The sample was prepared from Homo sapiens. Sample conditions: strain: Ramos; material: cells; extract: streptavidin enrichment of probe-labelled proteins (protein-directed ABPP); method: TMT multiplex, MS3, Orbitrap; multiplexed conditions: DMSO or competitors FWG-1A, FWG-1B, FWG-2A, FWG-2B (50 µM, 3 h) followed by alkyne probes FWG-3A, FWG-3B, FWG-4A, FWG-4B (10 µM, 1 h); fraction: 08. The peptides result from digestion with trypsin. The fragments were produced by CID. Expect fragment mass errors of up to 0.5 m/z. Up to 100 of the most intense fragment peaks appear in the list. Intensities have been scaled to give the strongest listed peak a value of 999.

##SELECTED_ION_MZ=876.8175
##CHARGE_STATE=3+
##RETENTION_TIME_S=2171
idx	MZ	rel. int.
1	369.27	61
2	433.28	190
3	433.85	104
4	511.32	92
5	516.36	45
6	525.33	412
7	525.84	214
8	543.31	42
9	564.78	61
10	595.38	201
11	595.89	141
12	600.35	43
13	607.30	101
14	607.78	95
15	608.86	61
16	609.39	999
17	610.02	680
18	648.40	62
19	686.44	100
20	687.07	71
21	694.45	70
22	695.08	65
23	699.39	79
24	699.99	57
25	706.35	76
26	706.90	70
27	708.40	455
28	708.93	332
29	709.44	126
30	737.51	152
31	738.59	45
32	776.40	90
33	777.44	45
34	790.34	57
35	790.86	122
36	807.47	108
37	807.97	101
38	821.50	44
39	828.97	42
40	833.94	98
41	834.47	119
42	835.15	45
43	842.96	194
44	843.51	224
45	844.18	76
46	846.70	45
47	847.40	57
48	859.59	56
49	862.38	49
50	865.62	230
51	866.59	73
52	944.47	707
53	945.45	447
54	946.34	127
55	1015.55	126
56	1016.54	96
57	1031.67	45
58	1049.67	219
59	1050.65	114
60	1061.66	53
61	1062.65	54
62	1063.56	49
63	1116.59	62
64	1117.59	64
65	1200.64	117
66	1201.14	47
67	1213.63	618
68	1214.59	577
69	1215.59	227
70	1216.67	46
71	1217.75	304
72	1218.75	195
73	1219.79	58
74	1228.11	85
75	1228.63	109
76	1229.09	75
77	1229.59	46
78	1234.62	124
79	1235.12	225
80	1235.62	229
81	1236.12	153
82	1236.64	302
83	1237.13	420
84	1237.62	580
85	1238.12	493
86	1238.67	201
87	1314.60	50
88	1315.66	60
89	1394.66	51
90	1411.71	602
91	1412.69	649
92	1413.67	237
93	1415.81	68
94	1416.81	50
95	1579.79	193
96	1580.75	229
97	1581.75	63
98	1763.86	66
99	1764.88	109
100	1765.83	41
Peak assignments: b1^2 369.27; b2^2 433.28; b4^2 525.33; y12^2 607.30; b6^2 609.39; y5 648.40; y14^2 706.35; b8^2 708.40; b1 737.51; b1 13C 738.59; y7 776.40; y7 13C 777.44; y16^2 790.86; b10^2 807.47; y17^2 833.94; b11^2 842.96; y8 847.40; b2 865.62; b2 13C 866.59; y9 944.47; y9 13C 945.45; y10 1015.55; y10 13C 1016.54; b4-H2O 1031.67; b4 1049.67; b4 13C 1050.65; y11 1116.59; b6-NH3 1200.64; y12 1213.63; y12 13C 1214.59; b6 1217.75; b6 13C 1218.75; b19^2 1228.11; y13 1314.60; y14-NH3 1394.66; y14 1411.71; y14 13C 1412.69; b8 1415.81; b8 13C 1416.81; y16 1579.79; y16 13C 1580.75; y18 1763.86
Putative IDs:
1. (tmtpro)-K(tmtpro)QPSPAPTPTAPAGAAC(cam)LER, probability 99%
Formula: C102[13C]14H192N28[15N]4O34S | Precursor mass error: -1.7 ppm | Matched intensity: 54% | Cleavages seen: 14 of 19 | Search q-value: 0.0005 | Neutral mass: 2627.431 Da